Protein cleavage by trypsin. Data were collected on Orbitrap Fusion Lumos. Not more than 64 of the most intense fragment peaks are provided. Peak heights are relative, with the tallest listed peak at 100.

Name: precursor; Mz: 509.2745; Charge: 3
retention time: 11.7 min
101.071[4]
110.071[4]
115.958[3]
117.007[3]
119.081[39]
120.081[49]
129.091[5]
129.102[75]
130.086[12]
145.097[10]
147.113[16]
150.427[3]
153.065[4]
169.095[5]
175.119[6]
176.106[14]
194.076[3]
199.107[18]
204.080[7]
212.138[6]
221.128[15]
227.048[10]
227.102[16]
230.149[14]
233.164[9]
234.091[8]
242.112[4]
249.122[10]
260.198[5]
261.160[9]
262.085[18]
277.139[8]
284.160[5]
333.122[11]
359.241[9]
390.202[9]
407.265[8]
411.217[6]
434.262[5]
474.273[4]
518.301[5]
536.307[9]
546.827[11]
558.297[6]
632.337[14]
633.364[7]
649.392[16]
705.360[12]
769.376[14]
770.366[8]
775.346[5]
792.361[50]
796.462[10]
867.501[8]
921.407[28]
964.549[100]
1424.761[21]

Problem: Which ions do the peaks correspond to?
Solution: 147.113 is y1 +K, 260.198 is y2 +L, 407.265 is y3 +F, 536.307 is y4 +E, 649.392 is y5 +L, 796.462 is y6 +F, 867.501 is y7 +A, 964.549 is y8 +P, 546.827 is y9^2+ +K, 1424.761 is y12 +C[+57.0215]AT, 262.085 is b2 +TC[+57.0215], 333.122 is b3 +A, 129.102 is y1-H2O, 130.086 is y1-NH3, 518.301 is y4-H2O, 234.091 is a2, 390.202 is int. FLE, 558.297 is int. PAFLE, 705.360 is int. PAFLEF, 120.081 is imm. F

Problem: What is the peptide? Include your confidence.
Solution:
1. TC[+57.0215]ATKPAFLEFLK - high

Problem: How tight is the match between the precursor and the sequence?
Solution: Since the calculated m/z is 509.2743, the error works out to +0.4 ppm.

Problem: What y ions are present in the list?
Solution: y1, y2, y3, y4, y5, y6, y7, y8, y9 and y12.

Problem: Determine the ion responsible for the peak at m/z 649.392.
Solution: The signal at m/z 649.392 corresponds to y5, namely the last 5 residues (LEFLK), charge 1+.

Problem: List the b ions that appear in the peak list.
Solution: b2 and b3.